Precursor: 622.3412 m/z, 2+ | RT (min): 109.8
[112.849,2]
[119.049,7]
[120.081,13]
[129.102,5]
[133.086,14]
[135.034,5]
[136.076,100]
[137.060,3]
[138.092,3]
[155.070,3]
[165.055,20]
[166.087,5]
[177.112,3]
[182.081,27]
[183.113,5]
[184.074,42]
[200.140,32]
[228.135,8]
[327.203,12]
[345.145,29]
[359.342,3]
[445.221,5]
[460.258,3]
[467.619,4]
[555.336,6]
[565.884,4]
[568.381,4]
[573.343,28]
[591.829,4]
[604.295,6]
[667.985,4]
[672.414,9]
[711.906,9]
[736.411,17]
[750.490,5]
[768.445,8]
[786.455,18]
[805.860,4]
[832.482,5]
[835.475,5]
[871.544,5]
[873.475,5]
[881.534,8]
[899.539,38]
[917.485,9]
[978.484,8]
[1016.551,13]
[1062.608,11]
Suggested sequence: NLVKIMSLYY (confidence 0.99)
Modifications: none | Calculated mass: 1242.6682 Da | Precursor error: -0.3 ppm | Explained intensity: 55% | Bond coverage: 6 of 9 | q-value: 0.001 | Source protein: Importin subunit beta-1 (KPNB1, Q14974) | Protein's organism: Homo sapiens | Observed mass: 1242.668 Da
Fragment ions: 136.076 (Imm-Y), 182.081 (y1), 200.140 (a2), 228.135 (b2), 327.203 (b3), 345.145 (y2), 460.258 (KIMS internal), 568.381 (b5), 768.445 (b7-H2O), 786.455 (b7), 871.544 (a8), 881.534 (b8-H2O), 899.539 (b8), 917.485 (y7), 1016.551 (y8), 1062.608 (b9)

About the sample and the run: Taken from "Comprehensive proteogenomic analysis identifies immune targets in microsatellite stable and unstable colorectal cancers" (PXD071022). The sample is from Homo sapiens. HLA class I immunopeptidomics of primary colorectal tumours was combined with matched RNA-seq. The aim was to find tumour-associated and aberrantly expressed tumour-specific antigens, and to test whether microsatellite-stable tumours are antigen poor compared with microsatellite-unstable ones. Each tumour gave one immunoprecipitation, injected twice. The sample: material: primary tumor tissue (colon); clinical group: gastrointestinal stromal tumor; extract: HLA class I peptides (W6/32 immunoprecipitation). The analysis was done without digesting the sample with a protease. The instrument used was Orbitrap Ascend.